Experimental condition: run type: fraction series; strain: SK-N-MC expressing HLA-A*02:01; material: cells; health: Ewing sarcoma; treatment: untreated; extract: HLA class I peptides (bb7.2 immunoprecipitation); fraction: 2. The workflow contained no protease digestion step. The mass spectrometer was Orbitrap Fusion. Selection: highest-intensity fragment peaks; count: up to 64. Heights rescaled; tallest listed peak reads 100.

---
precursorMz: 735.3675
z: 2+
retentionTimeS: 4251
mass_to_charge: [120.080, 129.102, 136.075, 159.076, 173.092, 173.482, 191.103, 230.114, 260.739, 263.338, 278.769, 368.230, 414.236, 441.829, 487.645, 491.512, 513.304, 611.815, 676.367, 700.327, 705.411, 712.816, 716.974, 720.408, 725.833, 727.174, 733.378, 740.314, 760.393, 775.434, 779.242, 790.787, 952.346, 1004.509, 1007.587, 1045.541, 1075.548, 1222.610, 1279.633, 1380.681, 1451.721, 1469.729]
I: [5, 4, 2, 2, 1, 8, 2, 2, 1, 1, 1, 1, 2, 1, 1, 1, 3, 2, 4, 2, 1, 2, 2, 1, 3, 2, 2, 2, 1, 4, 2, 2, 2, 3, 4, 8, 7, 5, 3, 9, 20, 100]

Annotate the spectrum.
1469.729	precursor
1380.681	b13
1075.548	b10
1222.610	b11
120.080	immonium F
676.367	b6
775.434	b7
1004.509	b9
1279.633	b12
513.304	b5
230.114	y3-18
611.815	b11(2+)
136.075	immonium Y
414.236	b4
191.103	y2
173.092	y2-18

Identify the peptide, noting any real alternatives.
KLGDVYVNDAFGTA (confidence 99%)